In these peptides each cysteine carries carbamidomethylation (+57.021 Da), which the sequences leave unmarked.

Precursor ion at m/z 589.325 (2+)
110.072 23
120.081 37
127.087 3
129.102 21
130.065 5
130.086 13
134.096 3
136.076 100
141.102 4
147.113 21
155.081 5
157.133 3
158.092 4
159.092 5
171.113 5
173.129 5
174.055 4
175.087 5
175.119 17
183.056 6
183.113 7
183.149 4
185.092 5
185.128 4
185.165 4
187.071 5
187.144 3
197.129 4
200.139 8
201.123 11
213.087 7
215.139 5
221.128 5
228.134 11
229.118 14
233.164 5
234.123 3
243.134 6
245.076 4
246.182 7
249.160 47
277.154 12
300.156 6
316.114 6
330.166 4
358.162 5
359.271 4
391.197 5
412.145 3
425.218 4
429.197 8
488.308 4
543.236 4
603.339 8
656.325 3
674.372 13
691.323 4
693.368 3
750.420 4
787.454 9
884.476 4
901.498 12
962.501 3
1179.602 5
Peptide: YLNLADELVK
P(correct): 0.99
Lower-ranked matches: none
Molecular formula: C54H88N12O17
Intensity explained: 59%
Precursor neutral mass: 1176.635 Da
Stretches of unproven order: Y1-L2, E7-L8
Assignments: y(1) = 147.113, y(2) = 246.182, y(4) = 488.308, y(5) = 603.339, y(6) = 674.372, y(7) = 787.454, y(8) = 901.498, b(2) = 277.154, b(3) = 391.197, y(1)-H2O = 129.102, y(1)-NH3 = 130.086, y(8)-NH3 = 884.476, a(2) = 249.160, internal LA-CO = 157.133, internal LA = 185.128, internal AD = 187.071, internal LN-CO = 200.139, internal EL-CO = 215.139, internal LN = 228.134, internal EL = 243.134, internal DE = 245.076, internal LAD = 300.156, internal ADE = 316.114, internal DEL = 358.162, internal LADE = 429.197, imm Y = 136.076

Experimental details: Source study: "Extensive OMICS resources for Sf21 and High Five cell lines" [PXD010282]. Species listed for the study: Spodoptera frugiperda and Trichoplusia ni. The sample: strain: Sf21; material: cells; extract: tryptic peptides, high pH reversed-phase prefractionated; method: MaxQuant Andromeda peak list, HCD FTMS. The enzyme used for digestion was trypsin. Charge deconvolution was applied to those fragments whose charge was readable.